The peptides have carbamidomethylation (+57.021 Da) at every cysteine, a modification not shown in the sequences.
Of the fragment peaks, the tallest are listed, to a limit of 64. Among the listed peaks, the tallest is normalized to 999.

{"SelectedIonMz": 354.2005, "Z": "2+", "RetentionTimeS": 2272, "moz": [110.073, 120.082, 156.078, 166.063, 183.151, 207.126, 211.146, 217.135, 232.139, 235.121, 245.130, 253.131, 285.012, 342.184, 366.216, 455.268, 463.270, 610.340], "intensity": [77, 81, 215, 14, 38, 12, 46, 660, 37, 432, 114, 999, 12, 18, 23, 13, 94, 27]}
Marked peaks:
- 110.07: immonium H
- 120.08: immonium F
- 156.08: y1+
- 183.15: PI-CO internal
- 211.15: PI internal
- 217.14: a2+
- 232.14: y4++
- 235.12: y2-H2O+
- 245.13: b2+
- 253.13: y2+
- 342.18: b3+
- 366.22: y3+
- 455.27: b4+
- 463.27: y4+
- 610.34: y5+
Likeliest peptide: PFPIPH [very high]
Elemental formula: C36H50N8O7; Calculated mass: 706.3802 Da; Explained intensity: 99%; Backbone bonds with an ion: 5 of 5; Protein: Probable N-acetyltransferase 16 (NAT16, Q8N8M0); Taxon: Homo sapiens; Neutral mass: 706.386 Da

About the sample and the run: The sample was obtained from Homo sapiens. Fragmentation = HCD.